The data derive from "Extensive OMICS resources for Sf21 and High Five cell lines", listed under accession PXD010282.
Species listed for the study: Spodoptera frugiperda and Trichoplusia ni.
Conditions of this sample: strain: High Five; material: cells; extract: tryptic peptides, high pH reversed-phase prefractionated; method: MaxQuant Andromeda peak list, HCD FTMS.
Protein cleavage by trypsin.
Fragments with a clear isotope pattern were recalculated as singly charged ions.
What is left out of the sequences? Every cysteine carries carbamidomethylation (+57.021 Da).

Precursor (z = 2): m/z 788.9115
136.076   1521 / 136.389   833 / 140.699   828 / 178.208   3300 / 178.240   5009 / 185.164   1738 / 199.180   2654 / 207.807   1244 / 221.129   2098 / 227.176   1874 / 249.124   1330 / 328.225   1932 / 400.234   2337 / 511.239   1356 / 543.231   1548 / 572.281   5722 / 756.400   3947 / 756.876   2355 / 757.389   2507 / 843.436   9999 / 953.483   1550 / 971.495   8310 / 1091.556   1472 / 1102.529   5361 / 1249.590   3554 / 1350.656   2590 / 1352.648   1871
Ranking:
1. LLTFMQSALGDQPR | 0.99
PTMs: none
Mass error: +0.3 ppm
Matched intensity: 68%
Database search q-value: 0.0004
Observed mass: 1575.808 Da
Assignments: y8 (843.436), y9 (971.495), y5 (572.281), y10 (1102.529), y7 (756.400), y11 (1249.590), a2 (199.180), y12 (1350.656), y3 (400.234), int(TF-CO) (221.129), b3 (328.225), b2 (227.176), y9-H2O (953.483), int(TF) (249.124)